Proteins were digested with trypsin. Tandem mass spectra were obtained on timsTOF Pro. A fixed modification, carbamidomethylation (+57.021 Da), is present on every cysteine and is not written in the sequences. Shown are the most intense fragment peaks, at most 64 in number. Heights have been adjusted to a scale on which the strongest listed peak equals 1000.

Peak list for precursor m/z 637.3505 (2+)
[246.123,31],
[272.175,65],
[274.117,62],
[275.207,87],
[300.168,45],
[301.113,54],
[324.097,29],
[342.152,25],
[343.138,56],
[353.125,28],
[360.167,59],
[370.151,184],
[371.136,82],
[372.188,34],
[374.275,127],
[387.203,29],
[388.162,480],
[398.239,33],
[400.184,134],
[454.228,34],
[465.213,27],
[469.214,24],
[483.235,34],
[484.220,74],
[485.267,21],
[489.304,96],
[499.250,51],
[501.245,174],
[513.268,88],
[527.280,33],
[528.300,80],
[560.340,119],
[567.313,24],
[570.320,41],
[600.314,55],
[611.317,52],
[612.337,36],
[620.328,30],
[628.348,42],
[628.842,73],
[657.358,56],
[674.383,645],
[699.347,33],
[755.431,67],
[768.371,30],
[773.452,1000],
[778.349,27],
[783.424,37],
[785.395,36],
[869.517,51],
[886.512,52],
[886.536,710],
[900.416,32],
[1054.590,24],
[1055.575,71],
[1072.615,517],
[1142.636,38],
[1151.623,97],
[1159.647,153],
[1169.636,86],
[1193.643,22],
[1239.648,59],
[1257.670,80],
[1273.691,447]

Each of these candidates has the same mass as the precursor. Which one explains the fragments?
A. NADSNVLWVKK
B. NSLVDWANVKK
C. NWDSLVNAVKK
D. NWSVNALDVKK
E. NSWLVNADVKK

NSWLVNADVKK, listed as E. Matched b and y ions: 6 for A, 5 for B, 4 for C, 8 for D and 14 for E.

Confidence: 0.99
Annotation: y7 773.452, y8 886.536, y6 674.383, y9 1072.615, b3 388.162, precursor 1273.691, b3-18 370.151, b4 501.245, y10 1159.647, internal VNAD 400.184, y3 374.275, y5 560.340, y4 489.304, y2 275.207, b3-17 371.136, y9-17(2+) 528.300, b4-17 484.220, internal SW 274.117, a3 360.167, y6-17 657.358, b5 600.314, internal NAD 301.113, y8-17 869.517, precursor-18(2+) 628.348, b7 785.395, b4-18 483.235, internal LVNA 398.239, b8 900.416, internal SW-28 246.123, b7-17 768.371, internal SWL 387.203